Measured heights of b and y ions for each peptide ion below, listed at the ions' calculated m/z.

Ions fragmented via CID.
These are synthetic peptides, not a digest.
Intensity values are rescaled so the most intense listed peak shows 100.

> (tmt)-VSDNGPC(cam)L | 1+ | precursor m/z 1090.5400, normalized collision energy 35
329.239 <7.0> [b1]; 389.185 <6.0> [y3]; 416.271 <9.0> [b2]; 446.207 <3.0> [y4]; 531.298 <100.0> [b3]
560.250 <2.0> [y5]; 645.341 <42.0> [b4]; 702.362 <45.0> [b5]; 762.309 <10.0> [y7]; 799.415 <6.0> [b6]
959.445 <31.0> [b7]

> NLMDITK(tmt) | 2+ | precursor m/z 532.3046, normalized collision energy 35
228.134 <13.0> [b2]; 359.175 <17.0> [b3]; 376.276 <48.0> [y1]; 418.741 <10.0> [y5^2+]; 474.202 <24.0> [b4]
475.283 <18.0> [y6^2+]; 477.323 <100.0> [y2]; 587.286 <53.0> [b5]; 590.407 <24.0> [y3]; 688.333 <22.0> [b6]
705.434 <48.0> [y4]; 836.475 <36.0> [y5]

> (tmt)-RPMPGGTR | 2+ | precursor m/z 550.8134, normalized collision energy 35
175.119 <7.0> [y1]; 276.167 <1.0> [y2]; 333.188 <1.0> [y3]; 358.181 <2.0> [y7^2+]; 386.271 <39.0> [b1]
413.234 <2.0> [b6^2+]; 463.758 <9.0> [b7^2+]; 483.324 <2.0> [b2]; 487.262 <6.0> [y5]; 614.365 <5.0> [b3]
618.303 <3.0> [y6]; 715.356 <100.0> [y7]; 768.439 <2.0> [b5]; 825.460 <2.0> [b6]; 926.508 <11.0> [b7]